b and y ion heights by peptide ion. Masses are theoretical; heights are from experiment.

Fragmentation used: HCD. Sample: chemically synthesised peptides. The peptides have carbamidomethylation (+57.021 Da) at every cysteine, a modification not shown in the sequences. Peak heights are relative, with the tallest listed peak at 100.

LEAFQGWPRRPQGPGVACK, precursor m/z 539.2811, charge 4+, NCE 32
productMz = 147.11 relInt = 15 label = y1
productMz = 243.13 relInt = 14 label = b2
productMz = 307.14 relInt = 9 label = y2
productMz = 522.61 relInt = 3 label = y14+++
productMz = 565.29 relInt = 9 label = y15+++
productMz = 614.32 relInt = 20 label = y16+++
productMz = 621.33 relInt = 2 label = b10++
productMz = 631.32 relInt = 3 label = y6
productMz = 638.00 relInt = 100 label = y17+++
productMz = 661.86 relInt = 3 label = y12++
productMz = 681.01 relInt = 52 label = y18+++
productMz = 783.41 relInt = 3 label = y14++
productMz = 847.44 relInt = 4 label = y15++
productMz = 924.49 relInt = 2 label = b17++

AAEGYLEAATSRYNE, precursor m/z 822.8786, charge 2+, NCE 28
productMz = 143.08 relInt = 32 label = b2
productMz = 148.06 relInt = 3 label = y1
productMz = 262.10 relInt = 12 label = y2
productMz = 272.12 relInt = 14 label = b3
productMz = 329.15 relInt = 22 label = b4
productMz = 425.17 relInt = 7 label = y3
productMz = 492.21 relInt = 36 label = b5
productMz = 520.74 relInt = 1 label = y9++
productMz = 581.27 relInt = 13 label = y4
productMz = 605.29 relInt = 23 label = b6
productMz = 610.80 relInt = 2 label = b12++
productMz = 658.81 relInt = 1 label = y11++
productMz = 668.30 relInt = 31 label = y5
productMz = 687.32 relInt = 1 label = y12++
productMz = 734.34 relInt = 18 label = b7
productMz = 749.35 relInt = 2 label = b14++
productMz = 751.84 relInt = 2 label = y13++
productMz = 769.35 relInt = 59 label = y6
productMz = 787.36 relInt = 4 label = y14++
productMz = 805.37 relInt = 13 label = b8
productMz = 840.38 relInt = 70 label = y7
productMz = 876.41 relInt = 6 label = b9
productMz = 911.42 relInt = 94 label = y8
productMz = 977.46 relInt = 2 label = b10
productMz = 1040.46 relInt = 100 label = y9
productMz = 1153.55 relInt = 72 label = y10
productMz = 1220.59 relInt = 9 label = b12
productMz = 1316.61 relInt = 12 label = y11
productMz = 1373.63 relInt = 21 label = y12
productMz = 1383.65 relInt = 6 label = b13
productMz = 1497.70 relInt = 1 label = b14
productMz = 1502.68 relInt = 4 label = y13

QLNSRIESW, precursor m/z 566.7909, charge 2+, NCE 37
productMz = 205.10 relInt = 99 label = y1
productMz = 242.15 relInt = 10 label = b2
productMz = 292.13 relInt = 69 label = y2
productMz = 300.17 relInt = 1 label = b5++
productMz = 356.19 relInt = 2 label = b3
productMz = 356.71 relInt = 1 label = b6++
productMz = 421.17 relInt = 1 label = y3
productMz = 421.23 relInt = 3 label = b7++
productMz = 464.75 relInt = 36 label = b8++
productMz = 534.26 relInt = 1 label = y4
productMz = 599.33 relInt = 8 label = b5
productMz = 690.36 relInt = 9 label = y5
productMz = 712.41 relInt = 2 label = b6
productMz = 777.39 relInt = 26 label = y6
productMz = 841.45 relInt = 12 label = b7
productMz = 891.43 relInt = 100 label = y7
productMz = 928.48 relInt = 6 label = b8
productMz = 1004.52 relInt = 19 label = y8

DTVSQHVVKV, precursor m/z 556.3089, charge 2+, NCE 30
productMz = 118.09 relInt = 9 label = y1
productMz = 217.08 relInt = 55 label = b2
productMz = 246.18 relInt = 79 label = y2
productMz = 316.15 relInt = 10 label = b3
productMz = 345.25 relInt = 22 label = y3
productMz = 384.19 relInt = 3 label = b7++
productMz = 398.74 relInt = 21 label = y7++
productMz = 403.18 relInt = 6 label = b4
productMz = 444.32 relInt = 13 label = y4
productMz = 448.27 relInt = 44 label = y8++
productMz = 497.77 relInt = 10 label = b9++
productMz = 498.80 relInt = 26 label = y9++
productMz = 531.24 relInt = 2 label = b5
productMz = 581.38 relInt = 25 label = y5
productMz = 668.30 relInt = 27 label = b6
productMz = 709.44 relInt = 14 label = y6
productMz = 767.37 relInt = 52 label = b7
productMz = 796.47 relInt = 100 label = y7
productMz = 866.44 relInt = 73 label = b8
productMz = 895.54 relInt = 44 label = y8
productMz = 994.53 relInt = 3 label = b9

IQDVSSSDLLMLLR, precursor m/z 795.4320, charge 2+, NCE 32
productMz = 175.12 relInt = 15 label = y1
productMz = 242.15 relInt = 36 label = b2
productMz = 288.20 relInt = 7 label = y2
productMz = 357.18 relInt = 56 label = b3
productMz = 401.29 relInt = 9 label = y3
productMz = 456.25 relInt = 5 label = b4
productMz = 532.33 relInt = 12 label = y4
productMz = 645.41 relInt = 11 label = y5
productMz = 758.50 relInt = 23 label = y6
productMz = 873.52 relInt = 11 label = y7
productMz = 945.45 relInt = 1 label = b9
productMz = 960.55 relInt = 18 label = y8
productMz = 1047.59 relInt = 36 label = y9
productMz = 1134.62 relInt = 100 label = y10
productMz = 1233.69 relInt = 27 label = y11
productMz = 1302.66 relInt = 3 label = b12
productMz = 1348.71 relInt = 86 label = y12
productMz = 1476.77 relInt = 3 label = y13

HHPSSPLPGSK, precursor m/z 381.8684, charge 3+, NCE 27
productMz = 147.11 relInt = 4 label = y1
productMz = 194.61 relInt = 14 label = y4++
productMz = 230.11 relInt = 9 label = b4++
productMz = 234.14 relInt = 10 label = y2
productMz = 273.62 relInt = 4 label = b5++
productMz = 275.13 relInt = 43 label = b2
productMz = 291.17 relInt = 13 label = y3
productMz = 299.68 relInt = 10 label = y6++
productMz = 322.15 relInt = 9 label = b6++
productMz = 343.20 relInt = 2 label = y7++
productMz = 378.69 relInt = 2 label = b7++
productMz = 388.22 relInt = 100 label = y4
productMz = 435.24 relInt = 2 label = y9++
productMz = 459.21 relInt = 3 label = b4
productMz = 501.30 relInt = 7 label = y5
productMz = 546.24 relInt = 28 label = b5
productMz = 598.36 relInt = 15 label = y6
productMz = 685.39 relInt = 6 label = y7
productMz = 756.38 relInt = 3 label = b7
productMz = 772.42 relInt = 2 label = y8

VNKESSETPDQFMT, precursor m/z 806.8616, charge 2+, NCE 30
productMz = 120.07 relInt = 25 label = y1
productMz = 214.12 relInt = 24 label = b2
productMz = 251.11 relInt = 79 label = y2
productMz = 558.29 relInt = 27 label = b5
productMz = 608.28 relInt = 56 label = b11++
productMz = 645.32 relInt = 26 label = b6
productMz = 681.81 relInt = 33 label = b12++
productMz = 738.31 relInt = 89 label = y6
productMz = 774.36 relInt = 57 label = b7
productMz = 839.36 relInt = 45 label = y7
productMz = 875.41 relInt = 100 label = b8
productMz = 1087.49 relInt = 34 label = b10
productMz = 1215.55 relInt = 88 label = b11
productMz = 1362.62 relInt = 30 label = b12

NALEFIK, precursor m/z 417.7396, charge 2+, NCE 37
productMz = 147.11 relInt = 100 label = y1
productMz = 186.09 relInt = 22 label = b2
productMz = 260.20 relInt = 55 label = y2
productMz = 299.17 relInt = 7 label = b3
productMz = 325.20 relInt = 1 label = y5++
productMz = 407.27 relInt = 38 label = y3
productMz = 536.31 relInt = 53 label = y4
productMz = 649.39 relInt = 15 label = y5
productMz = 720.43 relInt = 7 label = y6

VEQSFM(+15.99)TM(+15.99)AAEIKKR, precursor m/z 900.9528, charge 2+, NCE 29
productMz = 175.12 relInt = 90 label = y1
productMz = 229.12 relInt = 42 label = b2
productMz = 303.21 relInt = 48 label = y2
productMz = 357.18 relInt = 46 label = b3
productMz = 431.31 relInt = 66 label = y3
productMz = 444.21 relInt = 46 label = b4
productMz = 544.39 relInt = 49 label = y4
productMz = 591.28 relInt = 19 label = b5
productMz = 605.82 relInt = 17 label = y10++
productMz = 673.44 relInt = 37 label = y5
productMz = 679.35 relInt = 40 label = y11++
productMz = 722.87 relInt = 83 label = y12++
productMz = 738.31 relInt = 12 label = b6
productMz = 744.47 relInt = 48 label = y6
productMz = 786.90 relInt = 100 label = y13++
productMz = 815.51 relInt = 81 label = y7
productMz = 851.42 relInt = 55 label = y14++
productMz = 962.55 relInt = 34 label = y8
productMz = 1063.59 relInt = 79 label = y9
productMz = 1210.63 relInt = 54 label = y10
productMz = 1357.70 relInt = 23 label = y11
productMz = 1444.73 relInt = 42 label = y12

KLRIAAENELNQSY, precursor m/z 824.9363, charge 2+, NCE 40
productMz = 182.08 relInt = 100 label = y1
productMz = 242.19 relInt = 5 label = b2
productMz = 269.11 relInt = 31 label = y2
productMz = 391.75 relInt = 13 label = b7++
productMz = 397.17 relInt = 3 label = y3
productMz = 398.29 relInt = 48 label = b3
productMz = 448.77 relInt = 36 label = b8++
productMz = 511.37 relInt = 12 label = b4
productMz = 513.29 relInt = 42 label = b9++
productMz = 569.83 relInt = 7 label = b10++
productMz = 582.41 relInt = 27 label = b5
productMz = 626.85 relInt = 4 label = b11++
productMz = 653.45 relInt = 27 label = b6
productMz = 690.88 relInt = 2 label = b12++
productMz = 782.49 relInt = 54 label = b7
productMz = 896.53 relInt = 50 label = b8
productMz = 1025.57 relInt = 98 label = b9
productMz = 1138.66 relInt = 13 label = b10
productMz = 1252.70 relInt = 14 label = b11

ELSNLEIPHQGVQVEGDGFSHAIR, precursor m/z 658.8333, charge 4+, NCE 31
productMz = 175.12 relInt = 10 label = y1
productMz = 243.13 relInt = 97 label = b2
productMz = 244.14 relInt = 11 label = y6+++
productMz = 248.65 relInt = 3 label = y4++
productMz = 288.20 relInt = 4 label = y2
productMz = 330.17 relInt = 7 label = b3
productMz = 359.24 relInt = 7 label = y3
productMz = 394.21 relInt = 20 label = y7++
productMz = 444.21 relInt = 8 label = b4
productMz = 480.24 relInt = 10 label = y9++
productMz = 496.30 relInt = 5 label = y4
productMz = 544.76 relInt = 14 label = y10++
productMz = 557.29 relInt = 6 label = b5
productMz = 579.62 relInt = 10 label = y16+++
productMz = 581.30 relInt = 3 label = b10++
productMz = 583.33 relInt = 14 label = y5
productMz = 594.29 relInt = 13 label = y11++
productMz = 611.97 relInt = 25 label = y17+++
productMz = 649.67 relInt = 5 label = y18+++
productMz = 658.32 relInt = 7 label = y12++
productMz = 659.34 relInt = 100 label = b12++
productMz = 692.68 relInt = 5 label = y19+++
productMz = 730.40 relInt = 10 label = y6
productMz = 736.37 relInt = 8 label = y14++
productMz = 787.42 relInt = 26 label = y7
productMz = 797.40 relInt = 19 label = y22+++
productMz = 800.40 relInt = 5 label = y15++
productMz = 868.93 relInt = 7 label = y16++
productMz = 902.45 relInt = 10 label = y8
productMz = 917.45 relInt = 40 label = y17++
productMz = 959.47 relInt = 27 label = y9
productMz = 1038.52 relInt = 7 label = y19++
productMz = 1088.51 relInt = 27 label = y10

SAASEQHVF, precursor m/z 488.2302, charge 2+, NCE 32
productMz = 159.08 relInt = 100 label = b2
productMz = 166.09 relInt = 8 label = y1
productMz = 230.11 relInt = 14 label = b3
productMz = 265.15 relInt = 4 label = y2
productMz = 317.15 relInt = 1 label = b4
productMz = 356.16 relInt = 1 label = b7++
productMz = 373.68 relInt = 2 label = y6++
productMz = 402.21 relInt = 25 label = y3
productMz = 409.20 relInt = 2 label = y7++
productMz = 530.27 relInt = 9 label = y4
productMz = 659.31 relInt = 11 label = y5
productMz = 711.31 relInt = 3 label = b7
productMz = 746.35 relInt = 30 label = y6
productMz = 817.38 relInt = 33 label = y7
productMz = 888.42 relInt = 2 label = y8

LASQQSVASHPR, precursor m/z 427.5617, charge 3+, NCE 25
productMz = 185.13 relInt = 33 label = b2
productMz = 248.63 relInt = 4 label = y4++
productMz = 272.17 relInt = 21 label = y2
productMz = 284.15 relInt = 4 label = y5++
productMz = 377.20 relInt = 6 label = y7++
productMz = 409.23 relInt = 4 label = y3
productMz = 441.23 relInt = 18 label = y8++
productMz = 496.26 relInt = 21 label = y4
productMz = 505.26 relInt = 9 label = b10++
productMz = 505.26 relInt = 9 label = y9++
productMz = 548.78 relInt = 100 label = y10++
productMz = 567.30 relInt = 35 label = y5
productMz = 584.30 relInt = 61 label = y11++
productMz = 666.37 relInt = 8 label = y6
productMz = 753.40 relInt = 15 label = y7
productMz = 881.46 relInt = 14 label = y8